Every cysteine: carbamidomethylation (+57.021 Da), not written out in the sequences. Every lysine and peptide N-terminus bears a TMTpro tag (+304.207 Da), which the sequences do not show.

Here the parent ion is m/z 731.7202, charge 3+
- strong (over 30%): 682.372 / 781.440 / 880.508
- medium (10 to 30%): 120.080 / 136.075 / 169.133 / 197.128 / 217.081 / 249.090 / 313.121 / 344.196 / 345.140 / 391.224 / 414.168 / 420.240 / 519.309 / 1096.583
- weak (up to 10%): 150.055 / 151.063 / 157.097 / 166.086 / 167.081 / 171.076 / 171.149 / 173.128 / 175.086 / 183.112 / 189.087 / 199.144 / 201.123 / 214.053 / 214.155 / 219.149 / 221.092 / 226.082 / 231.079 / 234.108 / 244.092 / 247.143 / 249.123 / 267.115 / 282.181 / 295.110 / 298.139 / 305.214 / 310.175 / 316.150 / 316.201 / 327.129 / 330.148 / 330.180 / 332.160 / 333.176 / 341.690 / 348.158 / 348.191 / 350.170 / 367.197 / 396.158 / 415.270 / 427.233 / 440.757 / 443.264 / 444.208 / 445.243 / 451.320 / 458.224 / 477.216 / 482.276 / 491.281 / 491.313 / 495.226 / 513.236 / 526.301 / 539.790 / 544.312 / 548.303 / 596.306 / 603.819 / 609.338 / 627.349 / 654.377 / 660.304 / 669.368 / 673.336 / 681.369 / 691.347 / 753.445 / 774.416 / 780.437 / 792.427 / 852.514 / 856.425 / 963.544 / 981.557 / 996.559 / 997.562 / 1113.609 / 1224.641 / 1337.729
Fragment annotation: 166.086 y1, 313.121 y2, 414.168 y3, 513.236 y4, 660.304 y5, 856.425 y7, 420.240 b1, 519.309 b2, 682.372 b3, 781.440 b4, 880.508 b5, 981.557 b6, 1096.583 b7, 1224.641 b8, 1337.729 b9, 249.123 y2-CH4SO, 295.110 y2-H2O, 350.170 y3-CH4SO, 396.158 y3-H2O, 495.226 y4-H2O, 596.306 y5-CH4SO, 792.427 y7-CH4SO, 963.544 b6-H2O, 491.313 a2, 654.377 a3, 753.445 a4, 852.514 a5, 169.133 PV-CO internal, 171.149 VV-CO internal, 173.128 VT-CO internal, 183.112 VT-H2O internal, 189.087 TD-CO internal, 197.128 PV internal, 199.144 VV internal, 201.123 VT internal, 217.081 TD internal, 219.149 VF-CO internal, 231.079 TM(+15.99)-H2O internal, 244.092 DQ internal, 247.143 VF internal, 249.090 TM(+15.99) internal, 298.139 VTD-H2O internal, 316.150 VTD internal, 327.129 TDQ-H2O internal, 330.148 VTM(+15.99)-H2O internal, 330.180 FVT-H2O internal, 344.196 PVF internal, 345.140 TDQ internal, 348.158 VTM(+15.99) internal, 348.191 FVT internal, 443.264 PVFV internal, 444.208 VTDQ internal, 458.224 TDQI internal, 544.312 PVFVT internal, 691.347 PVFVTM(+15.99) internal, 120.080 immonium F, 136.075 immonium Y, 305.214 tag ion
Peptide matches:
#1 DVYVVTDQIPVFVTM(+15.99)F, 0.99
Chemical formula: C97[13C]7H158N18[15N]2O29S
Theoretical neutral mass: 2192.1400 Da
Precursor error: -0.6 ppm
Protein match: Transmembrane glycoprotein NMB (GPNMB, Q14956)
Protein's organism: Homo sapiens
Precursor neutral mass: 2192.139 Da

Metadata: The sample was taken from Homo sapiens. Digestion was done with trypsin. Instrument and fragmentation method: Orbitrap Exploris 480, HCD.